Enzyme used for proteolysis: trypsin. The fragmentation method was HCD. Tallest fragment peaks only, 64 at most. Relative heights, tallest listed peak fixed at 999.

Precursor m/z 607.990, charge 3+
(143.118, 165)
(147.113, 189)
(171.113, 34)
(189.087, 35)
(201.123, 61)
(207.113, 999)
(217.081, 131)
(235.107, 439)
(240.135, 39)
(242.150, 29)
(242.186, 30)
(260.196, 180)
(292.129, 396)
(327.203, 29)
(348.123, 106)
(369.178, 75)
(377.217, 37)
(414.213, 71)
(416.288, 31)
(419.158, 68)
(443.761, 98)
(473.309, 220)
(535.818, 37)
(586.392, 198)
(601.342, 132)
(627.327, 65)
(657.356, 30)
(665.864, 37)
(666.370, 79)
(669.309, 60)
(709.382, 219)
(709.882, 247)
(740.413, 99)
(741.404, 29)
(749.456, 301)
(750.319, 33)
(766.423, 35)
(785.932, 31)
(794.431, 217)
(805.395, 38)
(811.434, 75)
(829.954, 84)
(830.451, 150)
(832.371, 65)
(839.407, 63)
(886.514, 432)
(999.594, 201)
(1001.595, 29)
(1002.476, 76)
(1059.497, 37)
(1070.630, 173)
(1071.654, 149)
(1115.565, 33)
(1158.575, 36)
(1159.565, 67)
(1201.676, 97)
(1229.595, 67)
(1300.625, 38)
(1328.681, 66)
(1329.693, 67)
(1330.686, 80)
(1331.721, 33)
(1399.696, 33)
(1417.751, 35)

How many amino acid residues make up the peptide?
Peptide length = 17 residues.

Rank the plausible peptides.
YAGLSEMALHYIGGVLK (firm)

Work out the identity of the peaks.
int(GL-CO) at 143.118; y1 at 147.113; int(GL) at 171.113; int(SE-CO) at 189.087; int(LS) at 201.123; a2 at 207.113; int(SE) at 217.081; b2 at 235.107; int(AGL) at 242.150; y2-H2O at 242.186; y2 at 260.196; b3 at 292.129; int(IGGV) at 327.203; int(SEM) at 348.123; int(LHY) at 414.213; y4 at 416.288; int(SEMA) at 419.158; y8++ at 443.761; y5 at 473.309; y10++ at 535.818; y6 at 586.392; y11++ at 601.342; y12-NH3++ at 657.356; y12++ at 665.864; y13++ at 709.382; y13++ 13C at 709.882; y7 at 749.456; y15++ at 794.431; y16++ at 829.954; y16++ 13C at 830.451; y8 at 886.514; y9 at 999.594; y10 at 1070.630; y11 at 1201.676; y13 at 1417.751

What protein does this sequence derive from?
Glutamine synthetase (B9G79_16980, A0A1Z3NCI2, Bdellovibrio bacteriovorus), residues 287 to 303.

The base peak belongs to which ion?
m/z 207.113, ion a2, the first 2 residues (YA), charge 1+, minus CO.

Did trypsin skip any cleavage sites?
No.